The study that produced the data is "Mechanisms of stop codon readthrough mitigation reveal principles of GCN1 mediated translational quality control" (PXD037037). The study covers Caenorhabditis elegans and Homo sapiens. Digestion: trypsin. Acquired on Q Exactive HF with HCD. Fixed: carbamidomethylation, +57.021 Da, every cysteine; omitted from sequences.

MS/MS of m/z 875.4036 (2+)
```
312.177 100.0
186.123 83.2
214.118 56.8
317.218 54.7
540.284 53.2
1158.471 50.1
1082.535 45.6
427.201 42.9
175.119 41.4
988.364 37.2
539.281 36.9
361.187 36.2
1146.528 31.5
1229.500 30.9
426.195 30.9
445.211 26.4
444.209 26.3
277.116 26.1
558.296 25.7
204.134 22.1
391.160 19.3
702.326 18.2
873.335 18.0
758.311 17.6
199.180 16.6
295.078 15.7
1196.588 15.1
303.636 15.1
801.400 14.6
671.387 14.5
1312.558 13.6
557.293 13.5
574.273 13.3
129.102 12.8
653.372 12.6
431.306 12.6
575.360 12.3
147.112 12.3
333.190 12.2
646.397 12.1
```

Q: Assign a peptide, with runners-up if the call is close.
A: NVFENPTM(ox)VQFDHR (high, 99%)

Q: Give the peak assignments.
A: y1 175.12; a2 186.12; b2 214.12; y2 312.18; a3 333.19; b3 361.19; FEN internal 391.16; y3 427.20; PTM(ox)V internal 445.21; y4 574.27; y5 702.33; y6 801.40; y9-CH4SO 1082.54; y9 1146.53

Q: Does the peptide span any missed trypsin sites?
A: None were missed.

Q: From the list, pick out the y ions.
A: y1, y2, y3, y4, y5, y6 and y9.